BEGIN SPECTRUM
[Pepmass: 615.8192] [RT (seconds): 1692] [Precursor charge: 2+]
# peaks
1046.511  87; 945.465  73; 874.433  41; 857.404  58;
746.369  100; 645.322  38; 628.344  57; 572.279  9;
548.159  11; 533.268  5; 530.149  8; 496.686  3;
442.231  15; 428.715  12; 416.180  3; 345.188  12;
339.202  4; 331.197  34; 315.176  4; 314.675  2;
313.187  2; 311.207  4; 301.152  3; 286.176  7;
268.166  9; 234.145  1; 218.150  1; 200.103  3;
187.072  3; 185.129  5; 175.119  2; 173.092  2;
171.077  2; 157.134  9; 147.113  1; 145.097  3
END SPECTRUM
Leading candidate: ALTAQTGEQPSK
Conf.: 0.99
Formula: C51H87N15O20; Theoretical neutral mass: 1229.6252 Da; Intensity explained: 81%; Cleavages seen: 8 of 11; Organism: Homo sapiens; Residues the ladder does not order: A1-L2, G7-Q9
Peak identities: 746.369 is y(7), 1046.511 is y(10), 945.465 is y(9), 857.404 is y(8)-NH3, 874.433 is y(8), 645.322 is y(6), 331.197 is y(3), 442.231 is y(4)-NH3, 428.715 is y(8)-H2O++, 157.134 is a(2), 268.166 is b(3)-H2O, 286.176 is b(3), 185.129 is b(2), 339.202 is b(4)-H2O, 416.180 is internal-QTGE, 145.097 is internal-TA-CO, 187.072 is internal-GE, 301.152 is internal-TAQ, 200.103 is internal-AQ, 173.092 is internal-TA, 313.187 is y(3)-H2O, 234.145 is y(2), 147.113 is y(1)

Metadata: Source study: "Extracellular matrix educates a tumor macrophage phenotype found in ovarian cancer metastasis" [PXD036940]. The material is from Homo sapiens. Sample conditions: clinical group: ovarian cancer metastasis; extract: ECM enrichment, urea solubilization, trypsin digest. The protease used was trypsin. Which instrument? Q Exactive.